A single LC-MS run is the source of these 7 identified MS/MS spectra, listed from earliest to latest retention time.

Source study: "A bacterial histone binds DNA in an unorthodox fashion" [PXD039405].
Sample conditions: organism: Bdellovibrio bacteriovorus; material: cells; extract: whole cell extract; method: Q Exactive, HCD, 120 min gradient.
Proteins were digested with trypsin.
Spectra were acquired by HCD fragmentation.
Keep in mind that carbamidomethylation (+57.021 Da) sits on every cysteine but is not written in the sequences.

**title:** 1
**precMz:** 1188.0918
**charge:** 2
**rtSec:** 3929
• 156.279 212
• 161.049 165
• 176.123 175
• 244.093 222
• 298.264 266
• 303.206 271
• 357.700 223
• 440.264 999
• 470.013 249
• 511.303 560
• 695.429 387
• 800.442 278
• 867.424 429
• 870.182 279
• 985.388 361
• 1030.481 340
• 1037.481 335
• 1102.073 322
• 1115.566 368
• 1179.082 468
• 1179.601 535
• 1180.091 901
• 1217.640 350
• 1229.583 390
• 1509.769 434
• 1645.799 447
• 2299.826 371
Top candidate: ALLESSEHYQAAQHDLAAHGVK (0.90)
Bond coverage: 9 of 21
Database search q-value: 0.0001
Order taken from the database: A1-E7, A12-D15, L16-A17, G20-K22
Labelled peaks: 303.206 y3, 440.264 y4, 511.303 y5, 695.429 y7, 1217.640 y12, 1645.799 y15, 867.424 b8, 1030.481 b9, 1229.583 b11, 1179.082 precursor-H2O++, 1179.601 precursor-NH3++

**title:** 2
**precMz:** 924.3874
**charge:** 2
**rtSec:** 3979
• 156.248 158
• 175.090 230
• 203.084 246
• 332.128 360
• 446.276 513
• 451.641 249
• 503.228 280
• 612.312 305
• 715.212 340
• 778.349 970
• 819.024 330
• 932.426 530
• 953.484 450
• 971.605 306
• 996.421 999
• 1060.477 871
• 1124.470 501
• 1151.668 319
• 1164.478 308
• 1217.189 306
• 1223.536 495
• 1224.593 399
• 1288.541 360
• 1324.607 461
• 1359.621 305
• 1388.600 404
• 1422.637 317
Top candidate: MAEQTYQAM(ox)GCDGLTR (0.90)
Bond coverage: 7 of 15
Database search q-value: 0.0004
Order taken from the database: M1-A2, T5-Y6, A8-M9, G10-D12, G13-R16
Labelled peaks: 446.276 y4, 778.349 y7, 996.421 y9, 1124.470 y10, 1388.600 y12, 203.084 b2, 332.128 b3, 932.426 y9-CH4SO, 1060.477 y10-CH4SO, 1223.536 y11-CH4SO, 175.090 a2

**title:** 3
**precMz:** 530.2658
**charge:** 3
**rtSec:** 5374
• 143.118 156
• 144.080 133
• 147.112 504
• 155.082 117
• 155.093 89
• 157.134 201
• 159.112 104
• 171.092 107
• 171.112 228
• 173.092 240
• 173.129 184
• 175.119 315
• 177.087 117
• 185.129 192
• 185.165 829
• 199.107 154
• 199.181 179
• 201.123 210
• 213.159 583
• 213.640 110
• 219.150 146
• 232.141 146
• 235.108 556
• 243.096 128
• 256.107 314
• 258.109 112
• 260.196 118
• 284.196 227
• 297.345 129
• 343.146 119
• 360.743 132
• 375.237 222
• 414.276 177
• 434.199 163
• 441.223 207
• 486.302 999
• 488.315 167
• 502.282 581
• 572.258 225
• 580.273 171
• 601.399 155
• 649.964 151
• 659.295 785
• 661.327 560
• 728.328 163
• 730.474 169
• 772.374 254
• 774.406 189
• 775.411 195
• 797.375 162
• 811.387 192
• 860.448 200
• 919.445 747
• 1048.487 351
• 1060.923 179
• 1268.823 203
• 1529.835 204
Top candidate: VLAEQEFLSMHER (0.99)
Bond coverage: 9 of 12
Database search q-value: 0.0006
Order taken from the database: V1-L2, E4-Q5, H11-E12
Labelled peaks: 175.119 y1, 441.223 y3, 572.258 y4, 659.295 y5, 772.374 y6, 919.445 y7, 1048.487 y8, 213.159 b2, 284.196 b3, 580.273 y9-NH3++, 185.165 a2

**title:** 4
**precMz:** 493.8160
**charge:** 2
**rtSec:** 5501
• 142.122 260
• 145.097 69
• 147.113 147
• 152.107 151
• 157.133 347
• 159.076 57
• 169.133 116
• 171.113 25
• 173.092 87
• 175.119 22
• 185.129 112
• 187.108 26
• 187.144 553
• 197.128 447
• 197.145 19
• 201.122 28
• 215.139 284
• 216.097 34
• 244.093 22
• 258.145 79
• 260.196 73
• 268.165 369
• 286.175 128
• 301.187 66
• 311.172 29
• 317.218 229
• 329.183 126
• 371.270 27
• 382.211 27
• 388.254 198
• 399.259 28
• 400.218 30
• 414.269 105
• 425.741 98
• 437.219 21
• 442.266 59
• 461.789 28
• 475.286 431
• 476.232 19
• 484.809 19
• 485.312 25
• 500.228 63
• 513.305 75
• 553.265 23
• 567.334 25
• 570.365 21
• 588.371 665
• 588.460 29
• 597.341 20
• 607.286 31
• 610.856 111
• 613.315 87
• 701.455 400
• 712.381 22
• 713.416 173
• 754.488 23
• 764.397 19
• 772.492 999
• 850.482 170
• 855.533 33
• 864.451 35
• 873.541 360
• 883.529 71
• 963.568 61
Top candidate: LTAILSAGLK (0.99)
Bond coverage: 9 of 9
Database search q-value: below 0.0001
Order taken from the database: none
Labelled peaks: 147.113 y1, 260.196 y2, 317.218 y3, 388.254 y4, 475.286 y5, 588.371 y6, 701.455 y7, 772.492 y8, 873.541 y9, 215.139 b2, 286.175 b3, 399.259 b4, 570.365 y6-H2O, 754.488 y8-H2O, 855.533 y9-H2O, 197.128 b2-H2O, 268.165 b3-H2O, 187.144 a2, 484.809 precursor-H2O++, 145.097 int. TA-CO, 157.133 int. AI-CO, 159.076 int. SA, 171.113 int. GL, 173.092 int. TA, 185.129 int. AI, 201.122 int. LS, 216.097 int. SAG, 329.183 int. LSAG

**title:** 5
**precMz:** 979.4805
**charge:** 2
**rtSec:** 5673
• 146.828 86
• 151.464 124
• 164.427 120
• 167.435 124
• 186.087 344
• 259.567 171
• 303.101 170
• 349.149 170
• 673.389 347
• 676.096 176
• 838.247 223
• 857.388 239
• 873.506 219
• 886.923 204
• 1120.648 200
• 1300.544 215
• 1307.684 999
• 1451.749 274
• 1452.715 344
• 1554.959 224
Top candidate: ANYSAGSPSSYTVGLEAGVK (0.90)
Bond coverage: 6 of 19
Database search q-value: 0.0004
Order taken from the database: A1-N2, S4-A5, G6-S7, P8-Y11, T12-V13, G14-K20
Labelled peaks: 673.389 y7, 873.506 y9, 1307.684 y13, 1451.749 y15, 886.923 y18++, 186.087 b2, 349.149 b3

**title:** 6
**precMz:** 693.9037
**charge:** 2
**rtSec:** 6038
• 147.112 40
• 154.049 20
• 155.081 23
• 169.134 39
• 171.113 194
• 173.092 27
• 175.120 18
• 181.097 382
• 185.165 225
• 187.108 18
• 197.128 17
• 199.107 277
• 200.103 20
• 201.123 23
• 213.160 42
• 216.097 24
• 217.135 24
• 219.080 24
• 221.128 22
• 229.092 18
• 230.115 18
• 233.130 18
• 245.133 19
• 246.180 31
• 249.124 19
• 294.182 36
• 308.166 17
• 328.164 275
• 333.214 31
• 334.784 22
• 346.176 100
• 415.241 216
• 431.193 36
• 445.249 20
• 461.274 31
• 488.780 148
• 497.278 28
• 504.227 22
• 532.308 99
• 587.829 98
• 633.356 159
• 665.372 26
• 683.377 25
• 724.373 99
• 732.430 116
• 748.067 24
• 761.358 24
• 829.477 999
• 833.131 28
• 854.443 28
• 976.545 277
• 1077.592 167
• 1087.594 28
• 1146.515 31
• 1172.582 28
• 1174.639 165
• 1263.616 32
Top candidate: LVPTFPVTAQSVK (0.99)
Bond coverage: 11 of 12
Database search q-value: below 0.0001
Order taken from the database: L1-V2
Labelled peaks: 147.112 y1, 246.180 y2, 333.214 y3, 461.274 y4, 532.308 y5, 633.356 y6, 732.430 y7, 829.477 y8, 415.241 y8++, 976.545 y9, 488.780 y9++, 1077.592 y10, 1174.639 y11, 587.829 y11++, 213.160 b2, 185.165 a2, 155.081 int. TA-H2O, 169.134 int. VP-CO, 171.113 int. PT-CO, 173.092 int. TA, 181.097 int. PT-H2O, 187.108 int. SV, 197.128 int. VP, 199.107 int. PT, 200.103 int. AQ, 201.123 int. VT, 216.097 int. QS, 221.128 int. TF-CO, 249.124 int. TF, 328.164 int. PTF-H2O, 346.176 int. PTF

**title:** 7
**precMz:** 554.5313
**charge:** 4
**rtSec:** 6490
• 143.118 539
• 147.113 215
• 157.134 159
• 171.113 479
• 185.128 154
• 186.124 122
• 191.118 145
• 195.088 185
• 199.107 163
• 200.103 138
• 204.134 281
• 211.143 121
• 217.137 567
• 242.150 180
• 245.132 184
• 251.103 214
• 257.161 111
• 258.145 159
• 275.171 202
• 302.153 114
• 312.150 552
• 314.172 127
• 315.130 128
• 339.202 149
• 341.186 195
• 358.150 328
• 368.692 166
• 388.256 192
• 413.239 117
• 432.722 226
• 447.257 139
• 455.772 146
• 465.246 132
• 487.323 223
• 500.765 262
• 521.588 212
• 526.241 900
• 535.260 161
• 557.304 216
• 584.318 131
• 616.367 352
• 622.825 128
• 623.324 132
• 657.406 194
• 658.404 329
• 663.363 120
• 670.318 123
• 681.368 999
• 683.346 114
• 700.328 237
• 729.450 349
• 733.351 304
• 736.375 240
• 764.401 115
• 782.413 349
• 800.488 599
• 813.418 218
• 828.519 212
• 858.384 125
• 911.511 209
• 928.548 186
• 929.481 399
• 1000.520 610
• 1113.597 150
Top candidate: GIAQDAGGMGLMIAFTPHDGKK (0.98)
Bond coverage: 13 of 21
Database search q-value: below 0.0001
Order taken from the database: G1-I2, Q4-G8, M9-G10, D19-K21
Labelled peaks: 147.113 y1, 447.257 y4, 584.318 y5, 681.368 y6, 341.186 y6++, 782.413 y7, 929.481 y8, 465.246 y8++, 1000.520 y9, 500.765 y9++, 1113.597 y10, 557.304 y10++, 622.825 y11++, 171.113 b2, 242.150 b3, 670.318 b8, 858.384 b10, 663.363 y6-H2O, 764.401 y7-H2O, 143.118 a2, 302.153 int. MGL, 315.130 int. AQD, 535.260 int. PHDGK, 623.324 y11++ iso1
Probable second peptide in the scan: GHYPAPLQALEVIQK/3 at m/z 555.31, with 195.088 b2, 275.171 y2, 358.150 b3, 388.256 y3, 487.323 y4, 526.241 b5, 616.367 y5, 729.450 y6, 736.375 b7, 800.488 y7, 928.548 y8